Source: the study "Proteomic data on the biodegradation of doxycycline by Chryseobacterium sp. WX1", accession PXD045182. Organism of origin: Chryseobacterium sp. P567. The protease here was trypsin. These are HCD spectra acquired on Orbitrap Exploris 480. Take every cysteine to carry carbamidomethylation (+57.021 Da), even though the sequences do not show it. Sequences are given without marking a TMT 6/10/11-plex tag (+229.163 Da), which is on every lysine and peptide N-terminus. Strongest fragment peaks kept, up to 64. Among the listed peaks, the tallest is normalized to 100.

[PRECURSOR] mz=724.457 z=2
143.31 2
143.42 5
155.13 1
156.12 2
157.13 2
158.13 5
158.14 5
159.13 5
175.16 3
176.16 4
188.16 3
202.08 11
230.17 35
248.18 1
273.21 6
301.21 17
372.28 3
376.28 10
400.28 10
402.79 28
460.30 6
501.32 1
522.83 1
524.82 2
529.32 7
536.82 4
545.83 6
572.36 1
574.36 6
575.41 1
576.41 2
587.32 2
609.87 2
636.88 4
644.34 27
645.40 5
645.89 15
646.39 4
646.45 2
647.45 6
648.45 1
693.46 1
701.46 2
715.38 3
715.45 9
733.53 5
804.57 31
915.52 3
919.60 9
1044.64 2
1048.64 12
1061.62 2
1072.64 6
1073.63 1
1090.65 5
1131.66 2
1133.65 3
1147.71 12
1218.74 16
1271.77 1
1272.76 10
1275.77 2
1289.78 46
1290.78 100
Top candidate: AVEDAKK
Confidence: 0.99
Runners-up: -
Mods: only the fixed ones
Calculated mass: 1446.9015 Da
Matched intensity: 41%
Bonds covered: 6 of 6
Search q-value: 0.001
Measured neutral mass: 1446.899 Da
Order not fixed by the main ion series: none
Fragment assignments: 376.28 [y1], 733.53 [y2], 804.57 [y3], 919.60 [y4], 460.30 [y4^2+], 1048.64 [y5], 524.82 [y5^2+], 1147.71 [y6], 574.36 [y6^2+], 301.21 [b1], 400.28 [b2], 529.32 [b3], 644.34 [b4], 715.38 [b5], 1072.64 [b6], 536.82 [b6^2+], 273.21 [a1], 372.28 [a2], 501.32 [a3], 1044.64 [a6], 715.45 [p-H2O^2+], 230.17 [tag ion]